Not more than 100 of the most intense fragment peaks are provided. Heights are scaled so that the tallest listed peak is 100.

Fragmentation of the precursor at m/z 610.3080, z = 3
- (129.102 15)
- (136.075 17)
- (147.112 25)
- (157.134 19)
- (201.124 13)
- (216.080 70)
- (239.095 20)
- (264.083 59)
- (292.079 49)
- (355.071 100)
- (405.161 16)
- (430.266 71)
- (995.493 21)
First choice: C(cam)MIDM(ox)IQQHIIPSVK - probable, 90%
Modifications: carbamidomethylation on C1 and oxidation on M5; Precursor mass error: -1.3 ppm; Matched intensity: 48%; Source protein: GS catalytic domain-containing protein (GLNN, B8CGK1)
Labelled peaks: y1-18 129.102, y1 147.112, a2 264.083, b2 292.079, b3 405.161, y4 430.266

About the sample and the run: Sample details: organism: Thalassiosira pseudonana; strain: CCMP1335; material: whole cells; treatment: zinc added (no cobalt); time: log phase; medium: EDTA-buffered trace metal seawater medium. The digest was prepared with trypsin. Instrument for these spectra: Q Exactive.